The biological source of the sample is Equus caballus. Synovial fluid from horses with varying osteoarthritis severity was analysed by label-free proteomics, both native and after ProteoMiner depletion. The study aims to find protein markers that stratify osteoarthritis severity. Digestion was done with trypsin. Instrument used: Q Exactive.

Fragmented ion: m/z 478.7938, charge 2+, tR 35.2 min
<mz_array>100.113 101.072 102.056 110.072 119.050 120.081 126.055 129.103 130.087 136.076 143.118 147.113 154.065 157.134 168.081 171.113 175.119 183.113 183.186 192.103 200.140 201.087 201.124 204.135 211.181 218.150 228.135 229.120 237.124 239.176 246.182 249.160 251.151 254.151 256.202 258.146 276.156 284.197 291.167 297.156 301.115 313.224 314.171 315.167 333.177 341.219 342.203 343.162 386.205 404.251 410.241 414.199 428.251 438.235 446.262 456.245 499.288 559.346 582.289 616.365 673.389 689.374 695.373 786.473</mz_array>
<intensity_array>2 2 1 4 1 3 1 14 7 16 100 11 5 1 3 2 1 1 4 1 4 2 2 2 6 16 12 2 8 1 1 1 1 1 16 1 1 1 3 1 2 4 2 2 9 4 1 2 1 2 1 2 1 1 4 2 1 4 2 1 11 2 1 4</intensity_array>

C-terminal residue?
K = lysine.

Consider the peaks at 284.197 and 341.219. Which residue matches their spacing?
It works out to 57.022, which fits glycine (G) (residue mass 57.021).

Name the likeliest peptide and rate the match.
[Carbamidomethyl]-IIGGLLDAK
P(correct): 90%

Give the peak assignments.
129.103 y1-H2O, 130.087 y1-NH3, 143.118 a1, 147.113 y1, 171.113 b1, 200.140 y2-H2O, 201.124 y2-NH3, 218.150 y2, 228.135 IGG internal, 229.120 LD internal, 256.202 a2, 284.197 b2, 313.224 a3, 315.167 y3-H2O, 333.177 y3, 341.219 b3, 342.203 LLD internal, 428.251 y4-H2O, 446.262 y4, 559.346 y5, 616.365 y6, 673.389 y7, 786.473 y8

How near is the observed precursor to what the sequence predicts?
Calculated m/z: 478.7924; error: +2.9 ppm.

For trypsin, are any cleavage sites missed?
Count: 0.